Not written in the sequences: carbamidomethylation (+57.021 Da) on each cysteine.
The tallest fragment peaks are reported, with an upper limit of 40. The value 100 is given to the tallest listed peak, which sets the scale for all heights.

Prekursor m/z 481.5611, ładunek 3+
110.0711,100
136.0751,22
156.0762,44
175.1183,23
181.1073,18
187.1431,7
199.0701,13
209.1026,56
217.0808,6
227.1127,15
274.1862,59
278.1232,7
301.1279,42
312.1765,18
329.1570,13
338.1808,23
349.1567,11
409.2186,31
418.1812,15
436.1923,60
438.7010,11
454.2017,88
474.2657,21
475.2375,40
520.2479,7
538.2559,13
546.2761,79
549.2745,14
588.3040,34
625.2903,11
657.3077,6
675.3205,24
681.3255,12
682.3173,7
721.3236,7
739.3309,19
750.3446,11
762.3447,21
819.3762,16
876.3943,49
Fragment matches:
imm. H: 110.07
imm. Y: 136.08
y1: 156.08
a2: 181.11
int SE-H2O: 199.07
b2: 209.10
int SE: 217.08
b3-H2O: 278.12
y2: 312.18
y5-H2O 2+: 329.16
b4-H2O: 349.16
b5-H2O: 436.19
y8 2+: 438.70
b5: 454.20
y3: 475.24
int EAYR: 520.25
y4: 546.28
b6-H2O: 549.27
y5-H2O: 657.31
y5: 675.32
b8: 681.33
b9-H2O: 750.34
y6: 762.34
y7: 819.38
y8: 876.39
Candidate: HASASIGGSEAYRH (very high, 99%)
Modifications: none
Formula: C60H91N21O21
Calculated monoisotopic mass: 1441.6698 Da
Matched intensity: 70%
Bond coverage: 10 of 13
From protein: Peptide chain release factor 1-like, mitochondrial (MTRF1L, Q9UGC7)
Location: 179-192
Measured neutral mass: 1441.661 Da

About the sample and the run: Sample: Homo sapiens. MS/MS fragmentation: HCD.